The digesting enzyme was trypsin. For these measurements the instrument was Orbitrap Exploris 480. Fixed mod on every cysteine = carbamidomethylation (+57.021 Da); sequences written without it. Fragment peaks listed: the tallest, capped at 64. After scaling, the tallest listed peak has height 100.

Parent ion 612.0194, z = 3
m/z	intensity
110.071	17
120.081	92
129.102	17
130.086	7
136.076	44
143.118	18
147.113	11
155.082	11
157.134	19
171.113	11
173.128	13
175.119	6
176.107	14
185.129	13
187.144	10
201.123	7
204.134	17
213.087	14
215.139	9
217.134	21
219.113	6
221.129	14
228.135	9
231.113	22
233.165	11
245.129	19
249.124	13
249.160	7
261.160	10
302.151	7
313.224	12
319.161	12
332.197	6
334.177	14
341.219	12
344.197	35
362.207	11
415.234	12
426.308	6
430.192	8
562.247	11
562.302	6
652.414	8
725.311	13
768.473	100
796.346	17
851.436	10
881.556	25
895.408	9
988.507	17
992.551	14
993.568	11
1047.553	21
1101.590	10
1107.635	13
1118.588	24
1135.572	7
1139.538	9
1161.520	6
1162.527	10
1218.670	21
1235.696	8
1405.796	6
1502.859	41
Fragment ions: imm(H) at 110.071, imm(F) at 120.081, y1-H2O at 129.102, y1-NH3 at 130.086, y1 at 147.113, a2 at 157.134, b2 at 185.129, y2-NH3 at 201.123, internal FPG at 302.151, b3 at 332.197, internal IFPG at 415.234, y6 at 652.414, y11 at 1107.635, y12-NH3 at 1218.670, y12 at 1235.696, y14 at 1405.796, y15 at 1502.859
Peptide candidates:
#1 AIFPGIQGGPLMHIIAAK (confidence 0.90)
Modifications: none; Formula: C86H140N22O20S; Intensity explained: 29%; Bonds covered: 7 of 17; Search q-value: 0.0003; Order not fixed by the main ion series: A1-I2, G5-I6, G8-M12, H13-A17